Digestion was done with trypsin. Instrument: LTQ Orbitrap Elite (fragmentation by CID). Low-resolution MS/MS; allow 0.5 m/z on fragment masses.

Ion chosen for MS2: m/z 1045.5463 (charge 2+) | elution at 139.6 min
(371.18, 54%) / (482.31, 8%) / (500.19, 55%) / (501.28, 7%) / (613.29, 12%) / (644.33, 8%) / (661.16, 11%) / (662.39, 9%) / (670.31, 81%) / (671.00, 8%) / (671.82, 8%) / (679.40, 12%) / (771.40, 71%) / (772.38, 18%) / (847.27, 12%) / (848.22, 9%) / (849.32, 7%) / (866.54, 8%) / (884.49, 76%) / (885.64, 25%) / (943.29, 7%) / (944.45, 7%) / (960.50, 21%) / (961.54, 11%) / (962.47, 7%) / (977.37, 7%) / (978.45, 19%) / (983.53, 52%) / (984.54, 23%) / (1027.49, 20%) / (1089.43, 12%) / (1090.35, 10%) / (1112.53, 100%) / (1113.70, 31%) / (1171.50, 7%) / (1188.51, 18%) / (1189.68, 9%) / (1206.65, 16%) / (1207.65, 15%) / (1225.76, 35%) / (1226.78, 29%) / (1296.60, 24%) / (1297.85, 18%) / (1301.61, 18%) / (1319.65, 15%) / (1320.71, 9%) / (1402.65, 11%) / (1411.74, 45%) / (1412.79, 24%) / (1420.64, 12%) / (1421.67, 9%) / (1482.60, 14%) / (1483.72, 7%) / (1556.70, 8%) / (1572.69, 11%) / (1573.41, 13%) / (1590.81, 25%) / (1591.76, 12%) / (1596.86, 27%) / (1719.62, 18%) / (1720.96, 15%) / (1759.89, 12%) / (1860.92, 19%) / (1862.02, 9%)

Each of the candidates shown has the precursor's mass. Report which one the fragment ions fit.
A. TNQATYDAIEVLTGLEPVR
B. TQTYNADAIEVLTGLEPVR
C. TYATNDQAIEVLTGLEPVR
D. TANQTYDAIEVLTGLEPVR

Choice B (TQTYNADAIEVLTGLEPVR). How many b and y ions does each candidate match? 18 for A, 22 for B, 16 for C and 18 for D.

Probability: 99%
Fragment assignments: y3 = 371.18 | y4-H2O = 482.31 | y4 = 500.19 | y4 M+1 = 501.28 | y5 = 613.29 | b6-H2O = 661.16 | y6 = 670.31 | b6 = 679.40 | y7 = 771.40 | y7 M+1 = 772.38 | b8-H2O = 847.27 | y8-H2O = 866.54 | y8 = 884.49 | y8 M+1 = 885.64 | b9 = 978.45 | y9 = 983.53 | y9 M+1 = 984.54 | b10-H2O = 1089.43 | b10-H2O M+1 = 1090.35 | y10 = 1112.53 | y10 M+1 = 1113.70 | b11-H2O = 1188.51 | b11-H2O M+1 = 1189.68 | b11 = 1206.65 | y11 = 1225.76 | y11 M+1 = 1226.78 | y12 = 1296.60 | b12-H2O = 1301.61 | b12 = 1319.65 | b12 M+1 = 1320.71 | b13-H2O = 1402.65 | y13 = 1411.74 | y13 M+1 = 1412.79 | b13 = 1420.64 | b13 M+1 = 1421.67 | b15-H2O = 1572.69 | b15 = 1590.81 | b15 M+1 = 1591.76 | y15 = 1596.86 | y16 = 1759.89 | y17 = 1860.92 | y17 M+1 = 1862.02